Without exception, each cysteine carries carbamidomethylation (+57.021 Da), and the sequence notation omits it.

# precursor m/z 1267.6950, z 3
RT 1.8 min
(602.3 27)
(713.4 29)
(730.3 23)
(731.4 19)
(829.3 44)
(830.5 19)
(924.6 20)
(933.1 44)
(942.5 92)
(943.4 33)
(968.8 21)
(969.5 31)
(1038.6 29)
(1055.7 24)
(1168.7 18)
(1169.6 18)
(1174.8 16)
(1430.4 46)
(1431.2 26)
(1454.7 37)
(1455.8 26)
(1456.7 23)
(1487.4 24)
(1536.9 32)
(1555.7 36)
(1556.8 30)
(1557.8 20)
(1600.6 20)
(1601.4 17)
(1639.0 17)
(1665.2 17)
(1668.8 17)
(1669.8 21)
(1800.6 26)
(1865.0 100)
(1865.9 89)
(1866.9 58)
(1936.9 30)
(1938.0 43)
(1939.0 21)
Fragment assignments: 602.3 [y7], 730.3 [y8 +Q], 829.3 [y9 +V], 942.5 [y10 +L], 1055.7 [y11 +I], 1168.7 [y12 +L], 1454.7 [y15 +GND], 1555.7 [y16 +T], 1668.8 [y17 +L], 1865.0 [y19 +PV], 933.1 [y19 2+], 1038.6 [b10], 1936.9 [b19], 969.5 [b19 2+], 1430.4 [b28 2+], 1600.6 [b31 2+ +LVQ], 713.4 [y8-NH3], 1431.2 [y29-NH3 2+ or y29-H2O 2+], 830.5 [y9 isotope], 943.4 [y10 isotope], 1455.8 [y15 isotope], 1556.8 [y16 isotope], 1669.8 [y17 isotope], 1938.0 [b19 isotope]
Candidate sequences:
1. GKIDPILVSDPAQVATM[Oxidation]LAPVLTGNDLILVQGAGNVGK	0.90
Mass error: -3.3 ppm | Share of listed intensity explained: 66% | Cleavages seen: 11 of 37 | Measured neutral mass: 3800.063 Da

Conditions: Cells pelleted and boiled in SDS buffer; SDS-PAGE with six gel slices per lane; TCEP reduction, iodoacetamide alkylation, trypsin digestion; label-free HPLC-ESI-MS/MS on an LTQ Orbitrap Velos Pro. Enzymatic digestion was performed using trypsin. The peptides were measured on LTQ Orbitrap Velos. Fragment tolerance: 0.5 m/z.